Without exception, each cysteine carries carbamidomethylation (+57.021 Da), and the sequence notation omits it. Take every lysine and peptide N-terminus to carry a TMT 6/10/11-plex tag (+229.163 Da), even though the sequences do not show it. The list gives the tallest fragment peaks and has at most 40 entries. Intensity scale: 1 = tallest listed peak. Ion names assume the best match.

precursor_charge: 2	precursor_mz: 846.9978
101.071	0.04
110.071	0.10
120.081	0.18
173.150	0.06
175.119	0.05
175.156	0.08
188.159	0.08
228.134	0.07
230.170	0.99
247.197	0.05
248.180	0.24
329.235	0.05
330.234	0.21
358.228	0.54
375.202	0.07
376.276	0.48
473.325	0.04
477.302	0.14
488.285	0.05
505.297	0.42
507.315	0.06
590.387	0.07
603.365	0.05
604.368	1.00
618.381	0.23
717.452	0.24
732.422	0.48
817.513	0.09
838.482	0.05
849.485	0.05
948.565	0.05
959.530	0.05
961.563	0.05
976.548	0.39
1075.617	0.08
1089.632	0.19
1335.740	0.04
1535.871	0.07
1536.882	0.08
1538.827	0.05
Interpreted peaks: Imm-Q (101.071) | Imm-F (120.081) | int(IN) (228.134) | tag ion (230.170) | a1 (330.234) | b1 (358.228) | int(FIN) (375.202) | y1 (376.276) | a2 (477.302) | int(FINL) (488.285) | b2 (505.297) | y2 (507.315) | a3 (590.387) | y3 (604.368) | b3 (618.381) | y4 (717.452) | b4 (732.422) | p-NH3^2 (838.482) | b6-NH3 (959.530) | b6 (976.548) | y7 (1075.617) | b7 (1089.632)
Peptide call: QFINLMLPMK (firm)
Molecular formula: C73[13C]8H135N15[15N]2O17S2; Calculated mass: 1691.9872 Da; Error: -3.7 ppm; Residues the ladder does not order: L5-M6

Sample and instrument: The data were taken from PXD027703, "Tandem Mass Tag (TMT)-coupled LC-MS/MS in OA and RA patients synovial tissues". The sample originates from Homo sapiens. Sample conditions: run type: fraction series; material: synovial tissue; mixed groups: rheumatoid arthritis pools and osteoarthritis pools; extract: high pH reversed-phase peptide fraction. Peptides were generated by digestion with trypsin. MS2 spectra: HCD, acquired on Q Exactive.